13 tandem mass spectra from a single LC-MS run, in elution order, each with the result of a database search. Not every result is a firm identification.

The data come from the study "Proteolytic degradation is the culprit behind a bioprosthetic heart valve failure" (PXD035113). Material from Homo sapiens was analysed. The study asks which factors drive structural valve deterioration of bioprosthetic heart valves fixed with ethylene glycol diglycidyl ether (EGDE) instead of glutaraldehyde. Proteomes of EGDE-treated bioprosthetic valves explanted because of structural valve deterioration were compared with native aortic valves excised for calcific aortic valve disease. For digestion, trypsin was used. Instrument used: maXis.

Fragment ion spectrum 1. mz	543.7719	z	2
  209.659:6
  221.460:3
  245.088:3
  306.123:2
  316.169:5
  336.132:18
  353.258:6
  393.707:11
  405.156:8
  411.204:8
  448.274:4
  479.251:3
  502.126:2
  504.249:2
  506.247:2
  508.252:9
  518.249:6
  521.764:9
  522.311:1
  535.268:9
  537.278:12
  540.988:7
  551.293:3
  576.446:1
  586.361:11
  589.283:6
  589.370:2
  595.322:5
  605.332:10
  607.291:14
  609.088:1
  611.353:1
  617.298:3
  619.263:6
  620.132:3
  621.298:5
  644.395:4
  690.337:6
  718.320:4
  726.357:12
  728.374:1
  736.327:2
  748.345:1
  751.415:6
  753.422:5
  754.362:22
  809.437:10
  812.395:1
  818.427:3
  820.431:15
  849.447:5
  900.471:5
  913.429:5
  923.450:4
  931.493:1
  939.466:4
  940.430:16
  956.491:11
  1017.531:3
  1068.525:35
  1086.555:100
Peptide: EHS[-18.0106]SLAFWK [good, 85%]
Precursor error: -0.2 ppm
Share of listed intensity explained: 29%
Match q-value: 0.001
Neutral mass: 1085.529 Da
Ions assigned:
  316.169 y2-NH3
  336.132 b3
  405.156 b4-H2O
  479.251 y8 2+
  535.268 parent-NH3 2+
  551.293 y4
  589.283 b6-H2O
  607.291 b6
  726.357 a7
  736.327 b7-H2O
  751.415 y6
  754.362 b7
  820.431 y7
  939.466 y8-H2O
  940.430 b8

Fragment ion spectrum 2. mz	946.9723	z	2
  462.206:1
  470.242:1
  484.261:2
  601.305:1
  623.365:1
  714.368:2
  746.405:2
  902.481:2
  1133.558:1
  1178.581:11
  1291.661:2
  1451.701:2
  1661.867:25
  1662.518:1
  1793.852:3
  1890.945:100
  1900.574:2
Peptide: VMPIC[+57.0215]LPSK[+58.0055]DYAEVGR [speculative, 35%]
Neutral mass: 1891.930 Da
Ions assigned:
  714.368 b6
  1793.852 y15

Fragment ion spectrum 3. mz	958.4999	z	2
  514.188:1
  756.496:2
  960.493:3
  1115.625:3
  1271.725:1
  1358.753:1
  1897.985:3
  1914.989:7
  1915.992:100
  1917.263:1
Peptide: SNGADLSGVTEEAPLKLSK [tentative, 60%]
Neutral mass: 1914.985 Da
Ions assigned:
  756.496 y7
  1115.625 y10
  1271.725 y12
  1358.753 y13
  1915.992 parent

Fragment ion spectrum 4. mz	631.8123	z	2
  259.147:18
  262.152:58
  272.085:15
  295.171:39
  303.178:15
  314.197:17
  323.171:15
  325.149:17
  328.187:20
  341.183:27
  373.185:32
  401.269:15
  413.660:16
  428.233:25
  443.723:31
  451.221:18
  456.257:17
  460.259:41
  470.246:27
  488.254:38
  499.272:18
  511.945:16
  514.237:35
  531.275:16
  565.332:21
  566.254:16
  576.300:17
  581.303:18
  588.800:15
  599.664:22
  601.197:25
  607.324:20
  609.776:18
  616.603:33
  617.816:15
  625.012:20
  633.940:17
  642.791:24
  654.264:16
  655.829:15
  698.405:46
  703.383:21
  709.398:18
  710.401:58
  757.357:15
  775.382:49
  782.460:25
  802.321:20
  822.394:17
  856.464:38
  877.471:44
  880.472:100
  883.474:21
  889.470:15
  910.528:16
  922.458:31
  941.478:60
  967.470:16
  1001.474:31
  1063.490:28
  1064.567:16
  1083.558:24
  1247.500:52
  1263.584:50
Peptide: no confident match
Neutral mass: 1261.610 Da

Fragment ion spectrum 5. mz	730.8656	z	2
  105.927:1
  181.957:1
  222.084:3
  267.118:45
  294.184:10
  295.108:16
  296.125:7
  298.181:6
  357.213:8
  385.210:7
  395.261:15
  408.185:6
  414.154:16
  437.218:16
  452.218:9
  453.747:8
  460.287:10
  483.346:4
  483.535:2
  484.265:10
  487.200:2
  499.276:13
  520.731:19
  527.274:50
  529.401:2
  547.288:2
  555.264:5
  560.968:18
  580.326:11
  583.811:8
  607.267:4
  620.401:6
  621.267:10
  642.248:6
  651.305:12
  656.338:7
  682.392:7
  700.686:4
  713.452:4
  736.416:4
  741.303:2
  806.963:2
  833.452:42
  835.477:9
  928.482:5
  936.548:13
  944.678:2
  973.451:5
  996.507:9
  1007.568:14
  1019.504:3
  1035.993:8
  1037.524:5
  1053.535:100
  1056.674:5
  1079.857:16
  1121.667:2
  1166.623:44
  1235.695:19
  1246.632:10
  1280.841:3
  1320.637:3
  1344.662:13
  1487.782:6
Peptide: MYLGYE[-18.0106]YVTAIR [speculative, 35%]
Neutral mass: 1459.717 Da
Ions assigned:
  267.118 a2
  295.108 b2
  460.287 y4
  527.274 y9 2+
  583.811 y10 2+
  656.338 y11-H2O 2+
  833.452 y7
  996.507 y8
  1053.535 y9
  1166.623 y10

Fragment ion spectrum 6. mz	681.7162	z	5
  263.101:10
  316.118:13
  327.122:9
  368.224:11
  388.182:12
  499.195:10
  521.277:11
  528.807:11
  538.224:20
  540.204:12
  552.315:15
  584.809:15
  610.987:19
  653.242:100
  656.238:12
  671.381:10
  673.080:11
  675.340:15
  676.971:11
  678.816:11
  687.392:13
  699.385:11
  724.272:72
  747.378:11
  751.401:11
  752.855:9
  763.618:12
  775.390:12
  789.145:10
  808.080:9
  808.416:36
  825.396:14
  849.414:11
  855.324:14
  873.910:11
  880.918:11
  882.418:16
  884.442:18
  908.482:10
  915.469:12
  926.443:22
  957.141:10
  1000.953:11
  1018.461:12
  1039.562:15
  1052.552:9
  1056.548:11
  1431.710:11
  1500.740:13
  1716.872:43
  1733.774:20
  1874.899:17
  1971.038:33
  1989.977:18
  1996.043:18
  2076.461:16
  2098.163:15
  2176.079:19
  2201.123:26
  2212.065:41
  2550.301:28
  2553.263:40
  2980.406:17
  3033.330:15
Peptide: SLHTLFGDK[+57.0215]LC[+57.0215]TVATLRETYGEMADC[+57.0215]C[+57.0215]AK [speculative, 25%] / SLHTLFGD[+57.0215]KLC[+57.0215]TVATLRETYGEMADC[+57.0215]C[+57.0215]AK [speculative, 15%]
Neutral mass: 3403.545 Da
Ions assigned for the first candidate:
  327.122 y5 2+
  552.315 b5
  653.242 y5
  699.385 b6
  724.272 y6
  855.324 y7
  1056.548 b9
  1971.038 b17
  2201.123 b19
  2550.301 b22

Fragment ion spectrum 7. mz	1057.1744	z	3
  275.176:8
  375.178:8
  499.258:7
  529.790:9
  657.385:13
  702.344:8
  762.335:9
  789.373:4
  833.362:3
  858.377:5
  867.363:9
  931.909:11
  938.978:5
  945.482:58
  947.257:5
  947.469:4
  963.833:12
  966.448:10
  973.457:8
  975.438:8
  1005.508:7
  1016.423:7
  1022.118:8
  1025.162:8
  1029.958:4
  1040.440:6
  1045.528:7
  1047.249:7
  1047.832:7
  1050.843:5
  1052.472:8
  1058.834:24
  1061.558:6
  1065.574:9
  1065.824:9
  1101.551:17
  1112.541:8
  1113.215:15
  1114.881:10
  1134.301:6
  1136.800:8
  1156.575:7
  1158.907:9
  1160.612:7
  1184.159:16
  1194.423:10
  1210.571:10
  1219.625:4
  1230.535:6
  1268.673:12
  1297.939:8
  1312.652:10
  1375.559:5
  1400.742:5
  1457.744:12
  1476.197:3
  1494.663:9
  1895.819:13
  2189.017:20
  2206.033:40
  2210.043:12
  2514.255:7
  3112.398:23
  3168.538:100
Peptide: N[+0.9840]FPPSQDASGDLYTTSSQLTLPATQC[+57.0215]LAGK [tentative, 40%] / NFPPSQ[+0.9840]DASGDLYTTSSQLTLPATQC[+57.0215]LAGK [speculative, 15%]
Neutral mass: 3168.501 Da
Ions assigned for the first candidate:
  275.176 y3
  529.790 y10 2+
  858.377 b8
  945.482 y9
  1156.575 y22 2+
  1230.535 b12
  1375.559 b13-H2O
  1400.742 y13
  1494.663 b14

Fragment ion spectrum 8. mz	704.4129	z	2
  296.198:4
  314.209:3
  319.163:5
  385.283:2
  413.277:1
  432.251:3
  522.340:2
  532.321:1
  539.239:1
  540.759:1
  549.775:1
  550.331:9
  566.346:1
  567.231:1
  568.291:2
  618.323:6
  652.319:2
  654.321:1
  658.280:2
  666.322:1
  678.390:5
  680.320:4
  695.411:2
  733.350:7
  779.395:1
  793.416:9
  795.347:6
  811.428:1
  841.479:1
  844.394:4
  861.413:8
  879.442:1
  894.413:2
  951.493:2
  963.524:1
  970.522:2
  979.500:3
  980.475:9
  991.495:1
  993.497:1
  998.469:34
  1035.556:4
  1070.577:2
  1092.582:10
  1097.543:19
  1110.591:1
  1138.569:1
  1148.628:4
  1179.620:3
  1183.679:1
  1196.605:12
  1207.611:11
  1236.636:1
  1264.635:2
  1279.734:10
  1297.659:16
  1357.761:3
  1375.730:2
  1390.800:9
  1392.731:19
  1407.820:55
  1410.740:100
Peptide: KPLVEEPQNLIK [fair, 70%]
Neutral mass: 1406.811 Da
Ions assigned:
  550.331 b5-NH3
  678.390 b6-H2O
  695.411 parent-H2O 2+
  841.479 y7
  970.522 y8
  1035.556 b9
  1148.628 b10
  1279.734 y11
  1407.820 parent

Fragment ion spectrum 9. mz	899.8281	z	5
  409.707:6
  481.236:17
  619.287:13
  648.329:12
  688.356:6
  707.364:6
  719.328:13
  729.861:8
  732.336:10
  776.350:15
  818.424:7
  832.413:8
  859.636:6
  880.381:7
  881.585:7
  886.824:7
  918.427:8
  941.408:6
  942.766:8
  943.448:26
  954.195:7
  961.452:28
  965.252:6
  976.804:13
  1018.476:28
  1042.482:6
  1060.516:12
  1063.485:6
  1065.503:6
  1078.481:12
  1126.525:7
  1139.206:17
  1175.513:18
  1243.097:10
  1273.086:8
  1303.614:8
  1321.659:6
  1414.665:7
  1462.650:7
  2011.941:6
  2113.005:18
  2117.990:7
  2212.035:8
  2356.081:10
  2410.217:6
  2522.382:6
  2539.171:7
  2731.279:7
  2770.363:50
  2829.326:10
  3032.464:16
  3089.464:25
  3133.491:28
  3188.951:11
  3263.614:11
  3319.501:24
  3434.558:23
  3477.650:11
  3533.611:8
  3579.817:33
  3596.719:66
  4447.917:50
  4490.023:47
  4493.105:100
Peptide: AQLDTKTDSTGTHSLYTTYKDYEIMFHVSTMLPYTPN[-17.0265]NK [speculative, 15%] / AQLDTKTDSTGTHSLYTTYKDYEIMFHVSTMLPYTPNN[-17.0265]K [speculative, 15%]
Neutral mass: 4494.104 Da
Ions assigned for the first candidate:
  719.328 y6
  943.448 b9-NH3
  961.452 b18 2+
  1042.482 y9-H2O
  1060.516 y9
  1126.525 y28 3+
  2011.941 b35-H2O 2+
  2117.990 b37 2+
  3434.558 y29

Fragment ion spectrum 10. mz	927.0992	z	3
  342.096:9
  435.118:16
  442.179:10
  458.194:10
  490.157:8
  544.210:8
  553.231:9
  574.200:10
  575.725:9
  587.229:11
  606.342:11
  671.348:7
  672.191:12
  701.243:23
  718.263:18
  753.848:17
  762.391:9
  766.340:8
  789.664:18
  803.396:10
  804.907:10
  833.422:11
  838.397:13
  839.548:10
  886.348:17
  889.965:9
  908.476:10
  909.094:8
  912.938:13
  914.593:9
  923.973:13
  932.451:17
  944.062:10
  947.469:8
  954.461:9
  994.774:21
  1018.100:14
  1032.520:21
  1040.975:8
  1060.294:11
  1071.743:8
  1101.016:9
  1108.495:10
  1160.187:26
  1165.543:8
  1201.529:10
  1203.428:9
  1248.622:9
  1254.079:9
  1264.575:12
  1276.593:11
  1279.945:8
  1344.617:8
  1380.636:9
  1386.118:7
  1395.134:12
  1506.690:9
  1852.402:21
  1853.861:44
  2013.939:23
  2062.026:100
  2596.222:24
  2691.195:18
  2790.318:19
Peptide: VENDEMPADLPSLAADFVESKDVC[+57.0215]K [fair, 80%]
Neutral mass: 2778.276 Da
Ions assigned:
  458.194 b4
  587.229 b5
  701.243 b6-NH3
  718.263 b6
  833.422 y15 2+
  886.348 b8
  889.965 y16 2+
  947.469 y17 2+
  2062.026 y19

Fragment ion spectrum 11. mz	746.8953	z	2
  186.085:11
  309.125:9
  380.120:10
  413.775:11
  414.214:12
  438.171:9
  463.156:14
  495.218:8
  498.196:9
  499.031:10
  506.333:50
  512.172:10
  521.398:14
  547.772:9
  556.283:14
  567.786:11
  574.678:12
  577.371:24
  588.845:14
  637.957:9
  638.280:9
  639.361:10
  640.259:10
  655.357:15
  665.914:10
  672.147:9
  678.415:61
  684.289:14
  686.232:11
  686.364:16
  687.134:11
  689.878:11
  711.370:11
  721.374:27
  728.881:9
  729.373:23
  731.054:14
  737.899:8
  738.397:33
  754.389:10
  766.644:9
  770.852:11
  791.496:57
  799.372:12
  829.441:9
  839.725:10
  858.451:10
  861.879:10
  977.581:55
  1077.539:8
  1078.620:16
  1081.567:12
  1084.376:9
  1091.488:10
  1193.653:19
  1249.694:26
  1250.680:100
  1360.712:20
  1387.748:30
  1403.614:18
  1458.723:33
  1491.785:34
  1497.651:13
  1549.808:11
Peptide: NQGN[+0.9840]TWLTAFVLK [fair, 80%] / N[+0.9840]QGNTWLTAFVLK [speculative, 10%] / NQ[+0.9840]GNTWLTAFVLK [speculative, 5%]
Neutral mass: 1491.776 Da
Ions assigned for the first candidate:
  498.196 b5-H2O
  506.333 y4
  577.371 y5
  678.415 y6
  689.878 y12 2+
  737.899 parent-H2O 2+
  791.496 y7
  977.581 y8
  1078.620 y9
  1193.653 y10
  1250.680 y11
  1360.712 y12-H2O

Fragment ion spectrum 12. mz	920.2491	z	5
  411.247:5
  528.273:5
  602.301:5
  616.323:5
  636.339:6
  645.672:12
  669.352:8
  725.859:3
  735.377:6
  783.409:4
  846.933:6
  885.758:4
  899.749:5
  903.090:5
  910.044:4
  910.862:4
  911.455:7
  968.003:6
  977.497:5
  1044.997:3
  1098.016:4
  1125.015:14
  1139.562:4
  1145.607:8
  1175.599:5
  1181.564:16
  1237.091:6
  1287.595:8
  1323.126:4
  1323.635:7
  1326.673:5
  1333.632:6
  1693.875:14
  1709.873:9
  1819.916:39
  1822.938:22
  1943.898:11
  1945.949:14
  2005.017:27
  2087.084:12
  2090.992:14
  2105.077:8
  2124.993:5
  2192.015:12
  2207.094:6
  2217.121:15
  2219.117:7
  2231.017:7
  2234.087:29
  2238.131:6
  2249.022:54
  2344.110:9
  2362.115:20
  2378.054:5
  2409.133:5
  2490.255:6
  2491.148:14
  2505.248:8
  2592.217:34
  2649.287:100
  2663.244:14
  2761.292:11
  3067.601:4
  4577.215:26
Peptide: VVLEKPFGHDHFSAQQ[+0.9840]LATELGTFFQEEEMYRVDHYLGK [fair, 65%] / VVLEKPFGHDHFSAQQLATELGTFFQEEEMYRVDHYLGK via the M+1 peak [speculative, 10%] / VVLEKPFGHDHFSAQ[+0.9840]QLATELGTFFQEEEMYRVDHYLGK [speculative, 10%]
Neutral mass: 4596.209 Da
Ions assigned for the first candidate:
  645.672 b17 3+
  669.352 b18 3+
  846.933 b15 2+
  911.455 b16 2+
  968.003 b17 2+
  1125.015 y18 2+
  1181.564 y19 2+
  1237.091 y20-H2O 2+
  1287.595 y21-H2O 2+
  1323.126 y22-H2O 2+
  1323.635 y22-NH3 2+
  1943.898 y15
  2090.992 y16
  2192.015 y17
  2219.117 b20-NH3
  2231.017 y18-H2O
  2249.022 y18
  2344.110 y19-H2O
  2362.115 y19
  2490.255 b23-NH3
  2491.148 y20
  2592.217 y21
  2663.244 y22

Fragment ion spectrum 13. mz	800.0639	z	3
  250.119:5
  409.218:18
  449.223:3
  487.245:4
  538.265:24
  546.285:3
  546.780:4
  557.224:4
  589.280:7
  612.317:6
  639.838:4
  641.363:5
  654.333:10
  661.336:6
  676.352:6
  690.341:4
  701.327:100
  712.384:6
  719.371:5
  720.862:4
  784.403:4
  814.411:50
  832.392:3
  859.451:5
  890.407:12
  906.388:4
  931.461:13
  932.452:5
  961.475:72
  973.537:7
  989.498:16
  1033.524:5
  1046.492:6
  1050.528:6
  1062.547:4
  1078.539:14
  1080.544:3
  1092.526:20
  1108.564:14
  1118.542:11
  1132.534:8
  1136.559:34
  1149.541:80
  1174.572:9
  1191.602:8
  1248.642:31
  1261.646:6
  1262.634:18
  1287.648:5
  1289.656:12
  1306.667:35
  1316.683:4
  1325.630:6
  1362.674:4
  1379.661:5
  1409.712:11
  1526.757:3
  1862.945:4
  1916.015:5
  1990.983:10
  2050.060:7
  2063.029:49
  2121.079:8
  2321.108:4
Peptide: unidentified
Neutral mass: 2397.170 Da